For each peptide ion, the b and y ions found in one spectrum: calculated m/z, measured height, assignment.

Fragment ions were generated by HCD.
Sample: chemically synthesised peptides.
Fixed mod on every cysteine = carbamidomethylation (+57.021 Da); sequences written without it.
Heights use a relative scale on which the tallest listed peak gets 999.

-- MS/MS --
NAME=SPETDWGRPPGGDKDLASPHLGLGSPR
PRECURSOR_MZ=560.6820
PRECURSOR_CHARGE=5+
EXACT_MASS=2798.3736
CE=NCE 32
175.1190[35] y1
185.0921[286] b2
265.1583[11] y5²⁺
272.1717[32] y2
314.1347[79] b3
350.2110[38] y7²⁺
359.2037[26] y3
415.1823[29] b4
416.2252[257] y4
418.7405[158] y8²⁺
465.2092[16] b8²⁺
467.2669[275] y9²⁺
483.2720[29] y14³⁺
510.7829[101] y10²⁺
529.3093[156] y5
530.2093[49] b5
532.5743[14] b15³⁺
546.3015[186] y11²⁺
586.3307[999] y6
591.9796[24] y18³⁺
593.9481[34] b17³⁺
602.8435[150] y12²⁺
622.9587[13] b18³⁺
624.3305[91] y19³⁺
660.3569[174] y13²⁺
676.3642[22] y20³⁺
676.7969[21] b13²⁺
695.3714[206] y21³⁺
699.4148[445] y7
700.9960[15] b20³⁺
724.4044[15] y14²⁺
740.8444[21] b14²⁺
757.3978[192] y22³⁺
795.7401[145] y23³⁺
798.3578[27] b15²⁺
829.4227[56] y24³⁺
836.4737[78] y8
843.4103[17] b25³⁺
872.4369[42] y25³⁺
887.4658[11] y18²⁺
890.4185[21] b17²⁺
929.4112[23] b8
933.5265[116] y9
935.9921[32] y19²⁺
1020.5585[43] y10
1091.5956[21] y11

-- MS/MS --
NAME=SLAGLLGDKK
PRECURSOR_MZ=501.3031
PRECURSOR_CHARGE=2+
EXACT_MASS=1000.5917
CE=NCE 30
147.1128[41] y1
201.1234[505] b2
272.1605[84] b3
275.2078[213] y2
329.1819[66] b4
337.2158[13] y6²⁺
365.7265[25] y7²⁺
390.2347[22] y3
401.2451[247] y8²⁺
442.2660[52] b5
447.2562[164] y4
457.7871[63] y9²⁺
555.3501[14] b6
560.3402[207] y5
673.4243[84] y6
727.3985[26] b8
730.4457[412] y7
801.4828[999] y8
914.5670[9] y9

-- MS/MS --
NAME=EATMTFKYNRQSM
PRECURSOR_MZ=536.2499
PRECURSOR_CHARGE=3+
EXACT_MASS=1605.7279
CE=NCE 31
150.0583[91] y1
201.0870[64] b2
237.0903[51] y2
302.1347[20] b3
365.1489[11] y3
399.6818[9] y6²⁺
463.7293[294] y7²⁺
521.2501[43] y4
537.2635[369] y8²⁺
587.7873[999] y9²⁺
635.2930[182] y5
653.3076[441] y10²⁺
703.8314[361] y11²⁺
739.3500[72] y12²⁺
798.3563[352] y6
926.4512[125] y7
1073.5197[41] y8
1174.5674[25] y9